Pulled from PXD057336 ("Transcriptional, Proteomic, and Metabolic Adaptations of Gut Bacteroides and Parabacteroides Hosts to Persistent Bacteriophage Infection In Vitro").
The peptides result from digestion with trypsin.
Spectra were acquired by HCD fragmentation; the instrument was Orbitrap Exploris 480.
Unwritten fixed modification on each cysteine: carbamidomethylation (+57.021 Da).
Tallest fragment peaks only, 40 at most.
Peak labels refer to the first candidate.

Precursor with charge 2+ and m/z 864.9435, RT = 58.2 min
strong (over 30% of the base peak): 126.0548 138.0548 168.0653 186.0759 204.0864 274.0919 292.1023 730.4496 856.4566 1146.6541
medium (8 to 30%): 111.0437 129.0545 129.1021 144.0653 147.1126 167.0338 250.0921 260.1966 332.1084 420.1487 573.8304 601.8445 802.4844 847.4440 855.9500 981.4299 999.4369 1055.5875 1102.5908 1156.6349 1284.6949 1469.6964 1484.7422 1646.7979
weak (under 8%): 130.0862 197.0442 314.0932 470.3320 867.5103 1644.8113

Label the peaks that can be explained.
mz,ion
129.1021,y(1)-H2O
130.0862,y(1)-NH3
147.1126,y(1)
260.1966,y(2)
332.1084,b(3)
730.4496,y(6)
867.5103,y(7)
981.4299,b(9)-H2O
999.4369,b(9)
1055.5875,y(9)
1156.6349,y(10)
1284.6949,y(11)
1469.6964,b(13)

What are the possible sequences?
ESDLQTSTHPPYLIK [0.99]

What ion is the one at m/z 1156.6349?
m/z 1156.6349, ion y(10), the last 10 residues (TSTHPPYLIK), charge 1+.

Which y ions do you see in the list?
y1, y2, y6, y7, y9, y10 and y11.

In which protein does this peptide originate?
Cell division protein FtsL (BILFYP9_04146, A0A6N2X2S7, Bacteroides intestinalis), residues 105 to 119 (shared; other genes: 6).

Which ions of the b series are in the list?
b3, b9 and b13.